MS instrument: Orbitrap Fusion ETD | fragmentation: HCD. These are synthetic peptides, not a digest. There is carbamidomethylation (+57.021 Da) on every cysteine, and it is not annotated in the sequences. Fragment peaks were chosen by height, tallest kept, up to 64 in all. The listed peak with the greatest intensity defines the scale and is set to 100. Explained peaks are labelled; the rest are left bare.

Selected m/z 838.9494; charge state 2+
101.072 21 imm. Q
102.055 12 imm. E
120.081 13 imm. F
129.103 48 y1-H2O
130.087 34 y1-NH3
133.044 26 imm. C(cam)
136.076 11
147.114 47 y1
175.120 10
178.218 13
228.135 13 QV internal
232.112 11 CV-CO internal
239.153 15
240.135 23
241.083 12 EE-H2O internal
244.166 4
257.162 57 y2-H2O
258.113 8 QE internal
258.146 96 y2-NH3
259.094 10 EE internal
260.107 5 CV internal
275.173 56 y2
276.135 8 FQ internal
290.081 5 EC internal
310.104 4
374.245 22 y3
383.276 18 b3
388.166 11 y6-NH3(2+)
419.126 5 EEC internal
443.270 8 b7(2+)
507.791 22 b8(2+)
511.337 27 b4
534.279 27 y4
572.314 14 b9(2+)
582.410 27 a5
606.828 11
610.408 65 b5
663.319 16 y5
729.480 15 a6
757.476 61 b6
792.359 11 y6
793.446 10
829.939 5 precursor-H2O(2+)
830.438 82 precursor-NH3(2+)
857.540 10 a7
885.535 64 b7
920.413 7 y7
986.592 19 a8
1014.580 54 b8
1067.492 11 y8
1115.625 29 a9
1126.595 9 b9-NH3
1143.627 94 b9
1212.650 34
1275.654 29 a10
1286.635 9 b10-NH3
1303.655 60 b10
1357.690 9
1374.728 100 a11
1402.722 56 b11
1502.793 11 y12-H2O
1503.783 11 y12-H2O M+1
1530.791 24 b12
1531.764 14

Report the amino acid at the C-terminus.
Lysine (K)

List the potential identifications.
RLLQVFQEECVQK (0.99)

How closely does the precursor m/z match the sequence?
A theoretical m/z of 838.9431 puts the error at +7.6 ppm.

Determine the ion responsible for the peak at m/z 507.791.
m/z: 507.791 | Ion: b8(2+) | Description: the first 8 residues (RLLQVFQE), charge 2+